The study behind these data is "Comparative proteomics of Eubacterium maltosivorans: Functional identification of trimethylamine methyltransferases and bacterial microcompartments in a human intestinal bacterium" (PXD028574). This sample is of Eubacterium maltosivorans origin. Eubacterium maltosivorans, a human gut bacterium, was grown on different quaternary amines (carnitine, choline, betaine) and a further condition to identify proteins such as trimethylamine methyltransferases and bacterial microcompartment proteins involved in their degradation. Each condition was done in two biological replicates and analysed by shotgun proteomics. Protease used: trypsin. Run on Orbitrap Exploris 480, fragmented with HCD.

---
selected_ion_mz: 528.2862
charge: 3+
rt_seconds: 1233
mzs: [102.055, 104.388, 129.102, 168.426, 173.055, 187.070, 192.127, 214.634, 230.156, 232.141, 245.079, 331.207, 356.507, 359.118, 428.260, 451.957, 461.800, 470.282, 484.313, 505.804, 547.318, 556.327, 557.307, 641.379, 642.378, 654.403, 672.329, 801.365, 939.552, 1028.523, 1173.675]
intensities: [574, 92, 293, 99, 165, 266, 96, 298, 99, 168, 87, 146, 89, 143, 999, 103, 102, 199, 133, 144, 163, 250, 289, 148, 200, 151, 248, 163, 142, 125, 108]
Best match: DGEGITATAIHIEKK
ID confidence: 0.99
Modifications: none; Bonds covered: 7 of 14; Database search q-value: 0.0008; Protein match: Oleate hydratase (CPZ25_004205, A0A4V1GLQ0); Position in protein: 289-303; Taxon: Eubacterium maltosivorans; Measured neutral mass: 1581.837 Da
Peak assignments:
  654.403 y5
  939.552 y8
  470.282 y8^2
  505.804 y9^2
  556.327 y10^2
  641.379 y12^2
  173.055 b2
  359.118 b4
  129.102 y1-18
  547.318 y10-18^2
  102.055 Imm-E
Likely also present: LKEILGEEDEPVGR, charge 3, m/z 528.61; its peaks: y2 232.141, y3 331.207, y4 428.260, b4 484.313, y5 557.307, y6 672.329